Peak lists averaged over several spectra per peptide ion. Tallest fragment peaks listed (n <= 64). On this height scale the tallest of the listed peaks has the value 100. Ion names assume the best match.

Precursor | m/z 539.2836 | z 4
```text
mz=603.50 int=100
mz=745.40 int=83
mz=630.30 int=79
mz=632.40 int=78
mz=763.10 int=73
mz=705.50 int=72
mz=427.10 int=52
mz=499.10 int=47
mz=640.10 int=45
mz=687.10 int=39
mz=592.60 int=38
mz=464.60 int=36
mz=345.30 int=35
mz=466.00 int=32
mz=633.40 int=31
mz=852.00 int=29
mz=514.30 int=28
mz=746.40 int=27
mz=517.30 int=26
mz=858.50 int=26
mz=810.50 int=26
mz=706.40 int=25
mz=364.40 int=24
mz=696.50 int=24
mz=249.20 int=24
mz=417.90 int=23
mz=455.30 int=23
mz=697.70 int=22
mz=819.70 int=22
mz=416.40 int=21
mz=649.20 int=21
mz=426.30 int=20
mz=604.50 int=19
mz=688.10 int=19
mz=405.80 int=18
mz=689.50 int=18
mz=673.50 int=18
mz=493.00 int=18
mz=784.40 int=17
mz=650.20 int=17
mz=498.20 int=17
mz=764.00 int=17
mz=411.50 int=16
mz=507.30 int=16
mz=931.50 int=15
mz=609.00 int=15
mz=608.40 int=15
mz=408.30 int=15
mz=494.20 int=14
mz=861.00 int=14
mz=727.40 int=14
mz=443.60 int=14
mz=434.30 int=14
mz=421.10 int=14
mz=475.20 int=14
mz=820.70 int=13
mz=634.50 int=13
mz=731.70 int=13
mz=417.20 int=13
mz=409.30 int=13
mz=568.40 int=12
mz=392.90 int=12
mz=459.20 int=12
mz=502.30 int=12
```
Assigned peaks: 603.50 (y11^2), 745.40 (y7 or b6), 630.30 (b5 or y17^3), 632.40 (y6), 763.10 (y14^2), 705.50 (y13^2 or b12^2), 592.60 (y16^3), 345.30 (y3), 633.40 (y6 M+1), 517.30 (y5 or b4), 858.50 (y8), 810.50 (b14-H2O^2 or y15-H2O^2), 696.50 (b12-H2O^2 or y13-H2O^2), 819.70 (y15^2 or b14^2), 416.40 (y4), 784.40 (b7-H2O), 498.20 (y9^2), 727.40 (b6-H2O or y7-H2O), 475.20 (b8^2)
Peptide call: EHIHIDGM[Oxidation]PLHIIDTAGLR - firm
Mods: oxidation on M8
Calculated mass: 2153.1052 Da
Cleavages seen: 8 of 18
Protein: tRNA modification GTPase MnmE (mnmE, P25522)
Residues: 257-275
Species: Escherichia coli

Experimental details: The sample was taken from Escherichia coli. The technique used to fragment the peptides was CID. Fragment tolerance: 0.5 m/z.